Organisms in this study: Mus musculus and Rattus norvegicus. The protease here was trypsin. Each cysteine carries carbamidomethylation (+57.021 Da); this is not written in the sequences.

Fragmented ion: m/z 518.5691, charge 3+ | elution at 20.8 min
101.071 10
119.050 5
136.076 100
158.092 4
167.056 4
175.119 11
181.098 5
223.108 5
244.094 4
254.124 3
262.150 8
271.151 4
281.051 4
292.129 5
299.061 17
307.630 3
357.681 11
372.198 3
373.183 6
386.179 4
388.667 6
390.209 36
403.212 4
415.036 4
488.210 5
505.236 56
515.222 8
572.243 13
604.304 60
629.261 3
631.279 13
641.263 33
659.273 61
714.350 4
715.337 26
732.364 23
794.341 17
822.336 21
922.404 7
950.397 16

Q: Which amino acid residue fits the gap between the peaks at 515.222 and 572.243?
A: The spacing of 57.021 matches glycine (G), whose residue mass is 57.021.

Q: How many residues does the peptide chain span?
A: It contains 13 residues.

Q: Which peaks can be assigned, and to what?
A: 101.07: imm(Q), 136.08: imm(Y), 158.09: y1-NH3+, 175.12: y1+, 244.09: int. DQ, 254.12: b2-NH3+, 262.15: y2+, 271.15: b2+, 292.13: int. YQ, 357.68: y6-H2O++, 372.20: y3-H2O+, 373.18: y3-NH3+, 386.18: b3+, 390.21: y3+, 488.21: y4-NH3+, 505.24: y4+, 515.22: b4+, 572.24: b5+, 604.30: y5+, 631.28: a6+, 641.26: b6-H2O+, 659.27: b6+, 714.35: y6-H2O+, 715.34: y6-NH3+, 732.36: y6+, 794.34: a7+, 822.34: b7+, 922.40: a8+, 950.40: b8+

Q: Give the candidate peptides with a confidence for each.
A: NRDEGSYQVDQSR
Estimated confidence: 99%

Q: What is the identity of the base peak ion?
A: The signal at m/z 136.076 is annotated imm(Y): the immonium ion of tyrosine.

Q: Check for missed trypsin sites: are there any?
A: n = 1; after R2.

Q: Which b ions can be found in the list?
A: b2, b3, b4, b5, b6, b7 and b8.